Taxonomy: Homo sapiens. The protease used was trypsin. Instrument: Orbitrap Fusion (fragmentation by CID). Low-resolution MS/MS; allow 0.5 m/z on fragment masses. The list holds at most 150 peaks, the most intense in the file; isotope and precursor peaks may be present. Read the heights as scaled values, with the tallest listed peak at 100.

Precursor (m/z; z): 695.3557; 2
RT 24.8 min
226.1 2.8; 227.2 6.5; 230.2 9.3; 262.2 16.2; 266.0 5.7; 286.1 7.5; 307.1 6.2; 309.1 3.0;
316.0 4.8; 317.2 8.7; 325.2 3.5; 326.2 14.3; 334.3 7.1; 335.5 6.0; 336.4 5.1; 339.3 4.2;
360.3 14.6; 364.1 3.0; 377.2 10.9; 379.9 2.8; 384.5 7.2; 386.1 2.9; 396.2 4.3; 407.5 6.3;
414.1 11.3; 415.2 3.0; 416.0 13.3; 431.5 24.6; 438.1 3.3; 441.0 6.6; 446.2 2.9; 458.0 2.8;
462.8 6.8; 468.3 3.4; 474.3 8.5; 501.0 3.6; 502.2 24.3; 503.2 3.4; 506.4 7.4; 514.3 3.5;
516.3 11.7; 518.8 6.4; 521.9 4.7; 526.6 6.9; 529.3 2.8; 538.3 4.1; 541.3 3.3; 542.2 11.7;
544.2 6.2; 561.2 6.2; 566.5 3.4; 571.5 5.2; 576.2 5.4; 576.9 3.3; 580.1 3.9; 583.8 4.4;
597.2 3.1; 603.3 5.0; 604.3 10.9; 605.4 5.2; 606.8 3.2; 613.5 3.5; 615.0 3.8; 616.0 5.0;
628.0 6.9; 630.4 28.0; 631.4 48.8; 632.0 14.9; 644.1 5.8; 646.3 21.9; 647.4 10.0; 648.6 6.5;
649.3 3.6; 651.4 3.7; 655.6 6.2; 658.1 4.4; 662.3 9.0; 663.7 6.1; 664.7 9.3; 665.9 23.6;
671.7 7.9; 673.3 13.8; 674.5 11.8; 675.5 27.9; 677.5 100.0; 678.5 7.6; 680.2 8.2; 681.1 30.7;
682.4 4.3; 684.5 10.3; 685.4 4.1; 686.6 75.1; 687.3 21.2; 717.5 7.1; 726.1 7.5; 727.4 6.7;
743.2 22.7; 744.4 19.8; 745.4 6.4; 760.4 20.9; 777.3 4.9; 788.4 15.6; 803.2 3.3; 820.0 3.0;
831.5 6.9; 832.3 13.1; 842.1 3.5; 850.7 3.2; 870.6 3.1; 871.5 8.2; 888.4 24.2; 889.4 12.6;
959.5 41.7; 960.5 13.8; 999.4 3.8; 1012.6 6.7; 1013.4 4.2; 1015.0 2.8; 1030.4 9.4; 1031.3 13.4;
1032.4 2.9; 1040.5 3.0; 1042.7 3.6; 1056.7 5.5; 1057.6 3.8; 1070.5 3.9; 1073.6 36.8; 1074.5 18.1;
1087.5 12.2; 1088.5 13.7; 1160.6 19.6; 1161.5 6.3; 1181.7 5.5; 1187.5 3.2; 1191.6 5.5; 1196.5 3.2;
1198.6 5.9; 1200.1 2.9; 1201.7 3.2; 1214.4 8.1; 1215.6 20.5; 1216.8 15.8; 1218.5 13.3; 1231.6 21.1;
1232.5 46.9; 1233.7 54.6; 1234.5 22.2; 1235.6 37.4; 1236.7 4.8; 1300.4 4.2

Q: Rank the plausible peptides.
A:
#1 [+229.1629]-SGQQNSQAGQR (prob. 99%)

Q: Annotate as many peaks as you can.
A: 360.3 -> y3, 646.3 -> y6, 760.4 -> y7, 888.4 -> y8, 1073.6 -> y10, 317.2 -> b1, 502.2 -> b3, 630.4 -> b4, 959.5 -> b7, 1030.4 -> b8, 1087.5 -> b9, 1215.6 -> b10, 286.1 -> y2-NH3, 999.4 -> y9-NH3, 1012.6 -> b8-H2O, 1070.5 -> b9-NH3, 1198.6 -> b10-NH3, 474.3 -> a3, 686.6 -> precursor-H2O 2+, 503.2 -> b3 M+1, 647.4 -> y6 M+1, 889.4 -> y8 M+1, 960.5 -> b7 M+1, 1074.5 -> y10 M+1

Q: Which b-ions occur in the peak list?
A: b1, b3, b4, b7, b8, b9 and b10.